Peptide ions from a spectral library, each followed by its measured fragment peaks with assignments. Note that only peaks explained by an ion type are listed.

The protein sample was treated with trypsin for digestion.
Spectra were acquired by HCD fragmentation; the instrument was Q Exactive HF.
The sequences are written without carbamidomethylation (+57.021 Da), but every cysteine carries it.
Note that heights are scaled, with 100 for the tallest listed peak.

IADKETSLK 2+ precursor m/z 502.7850
(74.061,2.3) (imm(T))
(84.045,3.4) (imm(E-H2O))
(84.081,29.8) (imm(K-NH3))
(86.097,100.0) (imm(L/I))
(101.108,2.1) (imm(K))
(102.055,2.6) (imm(E))
(129.103,43.8) (y1-H2O)
(130.087,17.7) (y1-NH3)
(147.113,35.2) (y1)
(157.134,15.4) (a2)
(185.128,6.3) (b2)
(242.186,3.4) (y2-H2O)
(244.130,4.7) (internal DK)
(258.144,2.0) (internal KE)
(260.197,19.4) (y2)
(300.156,1.8) (b3)
(315.165,1.6) (internal ADK)
(347.228,3.3) (y3)
(353.212,3.1) (y6 2+)
(410.723,3.9) (y7 2+)
(446.243,7.6) (y8 2+)
(448.276,7.9) (y4)
(559.306,2.9) (y5-H2O)
(577.321,7.8) (y5)
(705.416,5.5) (y6)
(727.367,2.0) (b7-H2O)
(745.372,2.4) (b7)
(820.441,8.0) (y7)
(873.472,1.5) (y8-H2O)
(891.481,9.4) (y8)
Certainty: near certain, 99%